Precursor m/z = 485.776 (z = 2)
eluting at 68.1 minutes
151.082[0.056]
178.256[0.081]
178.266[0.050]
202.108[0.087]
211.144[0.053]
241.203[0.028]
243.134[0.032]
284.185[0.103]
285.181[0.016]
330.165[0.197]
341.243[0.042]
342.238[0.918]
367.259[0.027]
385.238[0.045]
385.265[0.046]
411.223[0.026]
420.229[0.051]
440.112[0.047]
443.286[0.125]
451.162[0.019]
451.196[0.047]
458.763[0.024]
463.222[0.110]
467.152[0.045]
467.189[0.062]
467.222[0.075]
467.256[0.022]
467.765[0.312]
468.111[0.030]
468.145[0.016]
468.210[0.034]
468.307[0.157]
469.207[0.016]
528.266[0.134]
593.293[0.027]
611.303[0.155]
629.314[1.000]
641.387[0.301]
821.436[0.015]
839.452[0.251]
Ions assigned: 629.314 b(6), 342.238 y(3), 641.387 y(6), 839.452 b(8), 330.165 b(3), 611.303 b(6)-H2O, 528.266 b(5), 443.286 y(4), 211.144 internal-PL, 243.134 b(2), 821.436 b(8)-H2O
Proposed sequence: LESPTTPLL
Match probability: 0.99
PTMs: none
Formula: C44H75N9O15
Theoretical neutral mass: 969.5383 Da
Bonds covered: 5 of 8
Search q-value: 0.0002
From protein: Thioredoxin-interacting protein (TXNIP, Q9H3M7)
Protein's organism: Homo sapiens
Measured neutral mass: 969.537 Da

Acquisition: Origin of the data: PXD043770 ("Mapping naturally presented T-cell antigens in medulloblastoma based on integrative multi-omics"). The sample under study is from Homo sapiens. Digestion protocol: none (no protease). Spectra were recorded on Orbitrap Fusion Lumos using CID fragmentation.